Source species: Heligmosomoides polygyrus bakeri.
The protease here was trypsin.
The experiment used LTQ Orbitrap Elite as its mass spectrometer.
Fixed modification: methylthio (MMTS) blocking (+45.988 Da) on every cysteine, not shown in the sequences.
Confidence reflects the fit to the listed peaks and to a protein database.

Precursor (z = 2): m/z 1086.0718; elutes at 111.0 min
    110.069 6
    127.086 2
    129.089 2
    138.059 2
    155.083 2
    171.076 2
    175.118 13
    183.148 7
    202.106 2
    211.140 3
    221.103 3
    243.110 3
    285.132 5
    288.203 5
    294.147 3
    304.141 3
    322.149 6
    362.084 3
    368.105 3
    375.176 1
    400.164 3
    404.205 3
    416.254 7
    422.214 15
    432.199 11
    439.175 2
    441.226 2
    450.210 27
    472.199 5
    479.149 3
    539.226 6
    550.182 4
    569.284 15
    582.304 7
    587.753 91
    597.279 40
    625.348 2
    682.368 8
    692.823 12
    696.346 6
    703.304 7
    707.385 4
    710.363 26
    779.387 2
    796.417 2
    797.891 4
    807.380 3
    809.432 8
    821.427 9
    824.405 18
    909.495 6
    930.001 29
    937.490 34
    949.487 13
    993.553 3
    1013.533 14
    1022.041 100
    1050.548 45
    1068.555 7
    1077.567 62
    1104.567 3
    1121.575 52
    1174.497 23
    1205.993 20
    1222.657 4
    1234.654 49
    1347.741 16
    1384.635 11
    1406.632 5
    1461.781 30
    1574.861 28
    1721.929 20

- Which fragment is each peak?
  1022.041 (y17 2+), 1077.567 (prec-NH3 2+), 1121.575 (y9), 1234.654 (y10), 597.279 (b6), 937.490 (b9), 1461.781 (y12), 930.001 (y15 2+), 1574.861 (y13), 450.210 (b5), 710.363 (b7), 1721.929 (y14), 824.405 (b8), 1347.741 (y11), 569.284 (a6), 422.214 (a5), 1013.533 (y17-NH3 2+), 949.487 (y7), 175.118 (y1), 432.199 (b5-H2O), 821.427 (y6), 682.368 (a7), 582.304 (internal PSHFL), 696.346 (internal PSHFLN), 322.149 (internal PSH), 110.069 (imm(H)), 909.495 (a9), 288.203 (y2), 707.385 (y5), 1222.657 (b12), 807.380 (b8-NH3), 304.141 (internal PSH-H2O), 243.110 (internal QN)

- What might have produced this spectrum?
  1. GAPSHFLNILATQNQYQLR: confident, 99%

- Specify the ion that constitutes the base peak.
  You are looking at y17 2+ at m/z 1022.041, which corresponds to the last 17 residues (PSHFLNILATQNQYQLR), charge 2+.